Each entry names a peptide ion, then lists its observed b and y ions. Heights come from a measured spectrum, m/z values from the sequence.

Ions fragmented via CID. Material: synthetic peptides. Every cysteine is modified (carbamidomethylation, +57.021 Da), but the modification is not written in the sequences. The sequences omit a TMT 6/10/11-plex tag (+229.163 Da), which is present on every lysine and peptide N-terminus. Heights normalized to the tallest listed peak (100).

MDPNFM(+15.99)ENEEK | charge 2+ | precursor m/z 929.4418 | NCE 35
361.211=7 "b1"
376.276=6 "y1"
476.238=100 "b2"
505.318=7 "y2"
634.361=2 "y3"
687.333=2 "b4"
748.404=6 "y4"
749.340=3 "y10²⁺"
834.402=4 "b5"
877.446=2 "y5"
981.437=2 "b6"
1024.482=2 "y6"
1110.480=3 "b7"
1171.550=2 "y7"
1353.565=3 "b9"
1382.646=51 "y9"
1482.608=2 "b10"
1497.673=3 "y10"

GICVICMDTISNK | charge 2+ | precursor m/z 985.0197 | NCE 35
287.192=5 "b1"
376.276=63 "y1"
400.276=13 "b2"
490.319=8 "y2"
560.306=45 "b3"
577.351=63 "y3"
659.375=55 "b4"
690.435=16 "y4"
772.459=66 "b5"
791.482=100 "y5"
841.927=8 "y12²⁺"
906.509=63 "y6"
932.490=34 "b6"
1037.550=18 "y7"
1063.530=13 "b7"
1178.557=92 "b8"
1197.581=66 "y8"
1279.605=16 "b9"
1310.665=42 "y9"
1392.689=24 "b10"
1409.733=13 "y10"
1479.721=8 "b11"
1569.764=13 "y11"
1593.764=13 "b12"

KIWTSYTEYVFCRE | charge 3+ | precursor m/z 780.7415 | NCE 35
294.218=10 "b1²⁺"
350.760=10 "b2²⁺"
443.799=22 "b3²⁺"
464.192=7 "y3"
494.323=23 "b4²⁺"
501.721=3 "y7²⁺"
537.839=26 "b5²⁺"
552.245=1 "y8²⁺"
587.428=11 "b1"
611.261=36 "y4"
619.371=22 "b6²⁺"
633.777=6 "y9²⁺"
669.895=40 "b7²⁺"
677.293=2 "y10²⁺"
700.512=8 "b2"
710.329=26 "y5"
734.416=100 "b8²⁺"
815.948=80 "b9²⁺"
865.482=47 "b10²⁺"
873.392=47 "y6"
886.591=6 "b3"
939.016=12 "b11²⁺"
987.639=4 "b4"
1002.435=26 "y7"
1019.031=6 "b12²⁺"
1074.671=6 "b5"
1097.082=3 "b13²⁺"
1103.483=31 "y8"
1237.734=3 "b6"
1266.546=12 "y9"
1353.578=16 "y10"
1454.626=14 "y11"
1467.825=1 "b8"
1640.705=7 "y12"
1753.789=4 "y13"

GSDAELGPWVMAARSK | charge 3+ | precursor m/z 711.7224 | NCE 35
287.192=2 "b1"
345.727=2 "y4²⁺"
374.224=3 "b2"
376.276=12 "y1"
381.245=1 "y5²⁺"
446.765=2 "y6²⁺"
463.308=14 "y2"
489.251=45 "b3"
496.300=2 "y7²⁺"
560.288=7 "b4"
589.339=2 "y8²⁺"
619.409=3 "y3"
637.866=11 "y9²⁺"
666.376=23 "y10²⁺"
689.330=30 "b5"
690.446=27 "y4"
761.483=7 "y5"
787.440=8 "y12²⁺"
802.414=17 "b6"
822.958=100 "y13²⁺"
835.930=11 "b14²⁺"
859.436=30 "b7"
879.446=7 "b15²⁺"
880.472=8 "y14²⁺"
892.524=12 "y6"
923.988=8 "y15²⁺"
956.489=1 "b8"
991.592=17 "y7"
1142.568=5 "b9"
1177.671=3 "y8"
1241.636=3 "b10"
1274.724=4 "y9"
1331.745=5 "y10"
1372.677=1 "b11"
1444.830=2 "y11"

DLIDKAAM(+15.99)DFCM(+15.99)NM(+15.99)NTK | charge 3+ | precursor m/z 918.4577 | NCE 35
345.197=33 "b1"
376.276=50 "y1"
571.365=17 "b3"
591.366=17 "y3"
593.366=33 "b7²⁺"
686.392=100 "b4"
724.397=100 "b9²⁺"
738.402=17 "y4"
797.931=33 "b10²⁺"
852.445=50 "y5"
877.947=50 "b11²⁺"
1008.486=33 "b13²⁺"
1034.490=50 "y13²⁺"
1189.549=17 "b16²⁺"
1205.088=33 "y16²⁺"
1306.579=50 "y8"

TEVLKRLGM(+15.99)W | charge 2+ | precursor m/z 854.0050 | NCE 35
331.218=10 "b1"
352.133=2 "y2"
460.260=25 "b2"
515.339=7 "b5²⁺"
518.302=3 "y6²⁺"
522.238=7 "y4"
559.329=16 "b3"
574.844=5 "y7²⁺"
593.390=36 "b6²⁺"
624.378=25 "y8²⁺"
649.932=61 "b7²⁺"
672.413=21 "b4"
678.339=43 "y5"
688.900=13 "y9²⁺"
751.960=100 "b9²⁺"
1029.671=20 "b5"
1035.597=13 "y6"
1148.681=15 "y7"
1185.772=3 "b6"
1247.750=11 "y8"
1298.856=2 "b7"
1355.877=3 "b8"
1376.792=7 "y9"

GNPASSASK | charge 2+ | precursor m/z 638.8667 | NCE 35
287.192=15 "b1"
376.276=16 "y1"
401.235=61 "b2"
438.753=1 "y7²⁺"
463.308=22 "y2"
495.775=1 "y8²⁺"
498.287=8 "b3"
534.345=15 "y3"
569.324=24 "b4"
621.377=75 "y4"
656.357=11 "b5"
708.409=31 "y5"
743.389=12 "b6"
779.446=11 "y6"
814.426=11 "b7"
876.499=100 "y7"
901.458=10 "b8"
990.542=10 "y8"

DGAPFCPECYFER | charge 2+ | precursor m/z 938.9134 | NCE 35
345.197=40 "b1"
402.219=26 "b2"
451.230=3 "y3"
473.256=60 "b3"
570.308=5 "b4"
580.729=1 "y8²⁺"
614.293=4 "y4"
654.263=1 "y9²⁺"
702.789=5 "y10²⁺"
717.377=21 "b5"
766.818=3 "y12²⁺"
774.324=31 "y5"
877.408=39 "b6"
903.367=4 "y6"
974.460=3 "b7"
1000.419=43 "y7"
1103.503=24 "b8"
1160.450=17 "y8"
1263.534=7 "b9"
1307.518=8 "y9"
1404.571=100 "y10"
1426.597=7 "b10"
1475.608=7 "y11"
1532.630=72 "y12"
1573.665=4 "b11"
1702.708=20 "b12"

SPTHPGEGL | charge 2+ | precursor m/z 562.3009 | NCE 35
317.202=6 "b1"
318.166=1 "y3"
326.684=3 "b4²⁺"
375.187=2 "y4"
403.722=7 "b6²⁺"
468.243=39 "b7²⁺"
472.240=94 "y5"
496.754=20 "b8²⁺"
515.303=5 "b3"
609.299=3 "y6"
652.362=100 "b4"
806.436=4 "b6"
807.400=4 "y8"

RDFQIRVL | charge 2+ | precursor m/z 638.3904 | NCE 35
231.170=1 "y2"
314.711=2 "y5²⁺"
386.271=15 "b1"
387.271=4 "y3"
388.716=3 "b4²⁺"
445.258=5 "b5²⁺"
500.355=9 "y4"
501.298=37 "b2"
523.309=100 "b6²⁺"
572.843=67 "b7²⁺"
648.367=1 "b3"
775.482=59 "y6"
776.425=28 "b4"
889.509=4 "b5"
890.509=36 "y7"
1045.610=3 "b6"